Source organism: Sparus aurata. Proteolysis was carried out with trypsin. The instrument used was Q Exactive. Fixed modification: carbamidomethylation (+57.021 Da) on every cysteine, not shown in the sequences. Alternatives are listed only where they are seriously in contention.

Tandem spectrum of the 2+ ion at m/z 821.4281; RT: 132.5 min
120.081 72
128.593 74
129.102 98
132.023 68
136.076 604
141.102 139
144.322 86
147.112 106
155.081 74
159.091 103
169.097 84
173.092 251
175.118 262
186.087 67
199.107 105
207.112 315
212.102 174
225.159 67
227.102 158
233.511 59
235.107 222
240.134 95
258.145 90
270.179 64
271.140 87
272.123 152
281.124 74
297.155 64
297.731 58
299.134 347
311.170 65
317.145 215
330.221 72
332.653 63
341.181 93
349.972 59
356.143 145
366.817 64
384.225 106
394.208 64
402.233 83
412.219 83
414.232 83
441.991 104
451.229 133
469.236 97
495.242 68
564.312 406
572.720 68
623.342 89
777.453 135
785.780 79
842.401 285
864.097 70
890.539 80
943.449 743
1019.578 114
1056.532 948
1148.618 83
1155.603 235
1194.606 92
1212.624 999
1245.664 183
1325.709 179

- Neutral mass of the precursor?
  In daltons, 1640.842, from (m/z − 1.00728) × 2.

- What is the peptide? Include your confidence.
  {"ATGSIGVLTYDLFER": "99%"}

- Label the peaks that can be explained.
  {"y10": 1212.624, "y8": 1056.532, "y7": 943.449, "Imm-Y": 136.076, "y4": 564.312, "b4-H2O": 299.134, "y6": 842.401, "y1": 175.118, "b2": 173.092, "y9": 1155.603, "b4": 317.145, "y11": 1325.709, "b3-H2O": 212.102, "y3": 451.229, "b6-H2O": 469.236, "internal GSI-H2O": 240.134, "y10-H2O": 1194.606, "internal GSI": 258.145, "b5-H2O": 412.219, "b2-H2O": 155.081, "Imm-F": 120.081, "internal IGV": 270.179}

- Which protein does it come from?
  DELTA-sagatoxin-Srs1a-like (apnl, A0A671XUX8), residues 68 to 82.